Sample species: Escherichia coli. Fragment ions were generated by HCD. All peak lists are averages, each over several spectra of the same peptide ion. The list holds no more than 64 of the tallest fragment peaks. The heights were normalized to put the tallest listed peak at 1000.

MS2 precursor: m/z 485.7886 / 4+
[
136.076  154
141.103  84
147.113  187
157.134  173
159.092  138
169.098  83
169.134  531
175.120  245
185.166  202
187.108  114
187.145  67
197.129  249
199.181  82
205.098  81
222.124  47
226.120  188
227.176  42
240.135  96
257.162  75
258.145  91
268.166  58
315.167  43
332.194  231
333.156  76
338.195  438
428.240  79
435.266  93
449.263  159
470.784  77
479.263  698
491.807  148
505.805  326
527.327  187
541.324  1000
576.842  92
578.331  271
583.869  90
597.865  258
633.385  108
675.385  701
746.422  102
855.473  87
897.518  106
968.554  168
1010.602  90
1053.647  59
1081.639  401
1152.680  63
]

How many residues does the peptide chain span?
Number of residues: 17.

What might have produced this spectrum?
1. KQLREELLAIAPVFGQK (prob. 99%)

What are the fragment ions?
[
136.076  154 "n/a"
141.103  84 "int AP-CO"
147.113  187 "y1"
157.134  173 "n/a"
159.092  138 "n/a"
169.098  83 "int AP"
169.134  531 "int PV-CO"
175.120  245 "n/a"
185.166  202 "n/a"
187.108  114 "n/a"
187.145  67 "n/a"
197.129  249 "int PV"
199.181  82 "int LL-CO"
205.098  81 "int FG"
222.124  47 "n/a"
226.120  188 "n/a"
227.176  42 "int LL"
240.135  96 "y4++"
257.162  75 "b2"
258.145  91 "y2-NH3"
268.166  58 "int APV"
315.167  43 "y3-NH3"
332.194  231 "y3"
333.156  76 "int FGQ"
338.195  438 "y6++"
428.240  79 "n/a"
435.266  93 "n/a"
449.263  159 "b7++"
470.784  77 "n/a"
479.263  698 "y4"
491.807  148 "n/a"
505.805  326 "b8++"
527.327  187 "n/a"
541.324  1000 "b9++"
576.842  92 "n/a"
578.331  271 "y5"
583.869  90 "n/a"
597.865  258 "b10++"
633.385  108 "b11++"
675.385  701 "y6"
746.422  102 "y7"
855.473  87 "n/a"
897.518  106 "b7"
968.554  168 "n/a"
1010.602  90 "b8"
1053.647  59 "a9"
1081.639  401 "b9"
1152.680  63 "n/a"
]

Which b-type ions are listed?
b2, b7, b8, b9, b10 and b11.

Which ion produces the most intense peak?
The ion at m/z 541.324 is b9++, corresponding to the first 9 residues (KQLREELLA), charge 2+.

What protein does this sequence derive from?
Stringent starvation protein A (sspA, P0ACA3), residues 130 to 146.

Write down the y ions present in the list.
y1, y3, y4, y5, y6 and y7.